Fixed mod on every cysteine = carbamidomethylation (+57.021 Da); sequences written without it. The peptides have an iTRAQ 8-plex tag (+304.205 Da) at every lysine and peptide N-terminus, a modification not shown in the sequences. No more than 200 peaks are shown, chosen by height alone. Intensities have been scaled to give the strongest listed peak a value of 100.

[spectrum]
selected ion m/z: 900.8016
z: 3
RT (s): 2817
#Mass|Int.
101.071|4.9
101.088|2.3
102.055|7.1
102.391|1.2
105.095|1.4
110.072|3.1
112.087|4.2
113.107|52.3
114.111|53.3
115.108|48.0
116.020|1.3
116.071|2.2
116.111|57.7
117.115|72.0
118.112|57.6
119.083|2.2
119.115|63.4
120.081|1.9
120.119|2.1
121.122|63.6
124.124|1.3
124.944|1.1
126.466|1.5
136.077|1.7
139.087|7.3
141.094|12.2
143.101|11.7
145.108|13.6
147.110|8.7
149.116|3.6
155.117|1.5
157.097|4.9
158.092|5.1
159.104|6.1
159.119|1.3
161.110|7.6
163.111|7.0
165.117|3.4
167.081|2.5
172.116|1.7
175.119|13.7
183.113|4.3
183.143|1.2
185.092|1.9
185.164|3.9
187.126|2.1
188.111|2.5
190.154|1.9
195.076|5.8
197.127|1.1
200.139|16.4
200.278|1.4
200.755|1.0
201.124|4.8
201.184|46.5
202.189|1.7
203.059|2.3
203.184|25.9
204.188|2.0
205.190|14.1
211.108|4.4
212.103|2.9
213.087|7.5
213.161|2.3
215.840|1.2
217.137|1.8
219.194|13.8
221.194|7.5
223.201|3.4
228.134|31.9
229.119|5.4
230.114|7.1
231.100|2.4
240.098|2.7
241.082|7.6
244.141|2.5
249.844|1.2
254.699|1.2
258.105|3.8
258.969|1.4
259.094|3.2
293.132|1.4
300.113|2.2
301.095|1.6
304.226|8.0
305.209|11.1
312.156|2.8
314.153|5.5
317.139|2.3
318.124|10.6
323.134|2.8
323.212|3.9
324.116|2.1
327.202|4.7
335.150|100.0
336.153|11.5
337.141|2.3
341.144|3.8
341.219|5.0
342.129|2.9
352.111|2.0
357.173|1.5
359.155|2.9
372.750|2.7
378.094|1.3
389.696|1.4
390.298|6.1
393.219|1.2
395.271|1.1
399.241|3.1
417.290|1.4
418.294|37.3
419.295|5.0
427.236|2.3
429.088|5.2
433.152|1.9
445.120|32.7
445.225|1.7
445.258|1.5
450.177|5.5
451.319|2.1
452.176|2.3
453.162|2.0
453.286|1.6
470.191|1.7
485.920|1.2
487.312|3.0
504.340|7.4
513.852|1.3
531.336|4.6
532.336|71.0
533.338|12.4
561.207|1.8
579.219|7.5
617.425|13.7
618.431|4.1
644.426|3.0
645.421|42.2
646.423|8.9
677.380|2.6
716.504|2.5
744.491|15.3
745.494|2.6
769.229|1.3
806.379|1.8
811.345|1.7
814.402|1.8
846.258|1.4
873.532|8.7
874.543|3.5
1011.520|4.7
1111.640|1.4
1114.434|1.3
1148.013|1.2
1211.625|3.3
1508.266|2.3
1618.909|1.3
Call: LNIVETQEEETVKEDCR (0.99)
PTMs: only the fixed ones
Elemental formula: C99[13C]14H190N30[15N]2O41S
Calculated monoisotopic mass: 2699.3897 Da
Precursor error: -2.5 ppm
Neutral mass: 2699.383 Da
Peak identities:
imm Q 101.071
imm E 102.055
imm R-NH3 112.087
tag reporter 113.107
tag reporter 114.111
tag reporter 115.108
tag reporter 116.111
tag reporter 117.115
tag reporter 118.112
tag reporter 119.115
tag reporter 120.119
tag reporter 121.122
y1-NH3 158.092
y1 175.119
int. TV-H2O 183.113
int. IV-CO 185.164
int. NI-CO 200.139
int. TV 201.124
int. VE-H2O 211.108
int. TQ-H2O 212.103
int. ET-H2O 213.087
int. IV 213.161
int. NI 228.134
int. VE 229.119
int. TQ 230.114
int. ET 231.100
int. QE-H2O 240.098
int. EE-H2O 241.082
int. QE 258.105
int. EE 259.094
whole tag 305.209
y2-H2O 317.139
y2-NH3 318.124
int. NIV 327.202
y2 335.150
y2 13C 336.153
int. ETQ-H2O 341.144
int. ETQ 359.155
a1 390.298
b1 418.294
b1 13C 419.295
y3-NH3 433.152
y3 450.177
a2 504.340
b2 532.336
b2 13C 533.338
y4-H2O 561.207
y4 579.219
a3 617.425
a3 13C 618.431
b3 645.421
b3 13C 646.423
int. KED 677.380
a4 716.504
b4 744.491
b4 13C 745.494
b5 873.532
b5 13C 874.543
y5 1011.520
y7 1211.625

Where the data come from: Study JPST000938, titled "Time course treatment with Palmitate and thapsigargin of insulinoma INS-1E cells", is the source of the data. The biological material was derived from Rattus rattus. The proteins had been digested by trypsin. Instrument and fragmentation method: LTQ Orbitrap Velos, HCD.